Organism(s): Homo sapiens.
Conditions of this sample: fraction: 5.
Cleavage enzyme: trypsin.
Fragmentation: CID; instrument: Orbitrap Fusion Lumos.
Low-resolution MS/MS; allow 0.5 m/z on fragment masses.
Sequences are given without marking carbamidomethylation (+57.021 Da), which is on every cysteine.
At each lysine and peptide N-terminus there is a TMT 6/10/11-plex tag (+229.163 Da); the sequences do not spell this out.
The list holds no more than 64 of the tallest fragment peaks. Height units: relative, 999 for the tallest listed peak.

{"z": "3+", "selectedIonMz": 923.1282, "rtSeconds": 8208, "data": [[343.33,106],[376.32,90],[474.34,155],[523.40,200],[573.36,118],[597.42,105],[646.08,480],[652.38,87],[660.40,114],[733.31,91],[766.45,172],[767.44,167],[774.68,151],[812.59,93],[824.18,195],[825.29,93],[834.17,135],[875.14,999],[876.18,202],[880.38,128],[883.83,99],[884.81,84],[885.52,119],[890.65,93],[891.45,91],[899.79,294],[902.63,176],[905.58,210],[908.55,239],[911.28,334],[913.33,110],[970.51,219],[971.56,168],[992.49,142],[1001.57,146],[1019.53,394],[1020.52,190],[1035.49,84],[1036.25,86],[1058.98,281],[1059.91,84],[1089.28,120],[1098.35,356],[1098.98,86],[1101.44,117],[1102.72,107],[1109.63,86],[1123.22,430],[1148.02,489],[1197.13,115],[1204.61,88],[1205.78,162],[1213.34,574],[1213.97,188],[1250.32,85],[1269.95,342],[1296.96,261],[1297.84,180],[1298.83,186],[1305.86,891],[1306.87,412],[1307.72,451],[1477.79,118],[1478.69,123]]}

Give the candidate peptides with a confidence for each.
LMVSMLDRDMSGTMGFNEFK [very high, 99%]

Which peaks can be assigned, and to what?
y1 = 376.32 | y2 = 523.40 | y3 = 652.38 | y4 = 766.45 | y5 = 913.33 | y6 = 970.51 | y7 = 1101.44 | y11 = 1477.79 | y13^2 = 875.14 | y17^2 = 1098.35 | y18^2 = 1148.02 | y19^2 = 1213.34 | b1 = 343.33 | b2 = 474.34 | b3 = 573.36 | b4 = 660.40 | b7 = 1019.53 | b9^2 = 646.08 | b13^2 = 834.17 | b14^2 = 899.79 | b17^2 = 1058.98 | b18^2 = 1123.22 | b14-H2O^2 = 890.65 | b16-H2O^2 = 992.49 | b16^2 or b7-H2O = 1001.57 | y6 13C = 971.56 | b7 13C = 1020.52 | y11 13C = 1478.69

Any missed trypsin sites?
Uncut after R8; total 1.

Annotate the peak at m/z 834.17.
m/z 834.17 represents b13^2, namely the first 13 residues (LMVSMLDRDMSGT), charge 2+.